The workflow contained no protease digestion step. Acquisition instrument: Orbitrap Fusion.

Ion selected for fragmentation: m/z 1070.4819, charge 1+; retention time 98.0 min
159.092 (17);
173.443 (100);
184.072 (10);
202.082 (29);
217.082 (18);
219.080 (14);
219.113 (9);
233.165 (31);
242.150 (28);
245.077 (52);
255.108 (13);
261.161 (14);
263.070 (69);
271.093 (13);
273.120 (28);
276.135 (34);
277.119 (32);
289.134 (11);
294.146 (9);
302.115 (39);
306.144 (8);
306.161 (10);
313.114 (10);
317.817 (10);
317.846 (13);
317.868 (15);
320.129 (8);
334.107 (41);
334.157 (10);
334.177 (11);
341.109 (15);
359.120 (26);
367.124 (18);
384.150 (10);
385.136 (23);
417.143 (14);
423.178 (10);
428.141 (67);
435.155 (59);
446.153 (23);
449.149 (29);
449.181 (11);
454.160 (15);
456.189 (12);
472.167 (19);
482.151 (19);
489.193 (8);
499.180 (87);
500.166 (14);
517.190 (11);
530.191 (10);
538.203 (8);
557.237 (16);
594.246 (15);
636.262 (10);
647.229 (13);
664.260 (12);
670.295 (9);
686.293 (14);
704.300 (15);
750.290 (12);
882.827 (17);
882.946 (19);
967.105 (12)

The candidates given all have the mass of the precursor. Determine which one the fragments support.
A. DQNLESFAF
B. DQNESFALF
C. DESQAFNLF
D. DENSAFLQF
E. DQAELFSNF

DENSAFLQF, labeled D.

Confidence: 99%
Matched peaks:
217.082 → a2
245.077 → b2
255.108 → int NSA-H2O
273.120 → int NSA
276.135 → y2-H2O
294.146 → y2
306.144 → int SAF
359.120 → b3
428.141 → b4-H2O
446.153 → b4
489.193 → a5
499.180 → b5-H2O
500.166 → b5-NH3
517.190 → b5
636.262 → a6
647.229 → b6-NH3
664.260 → b6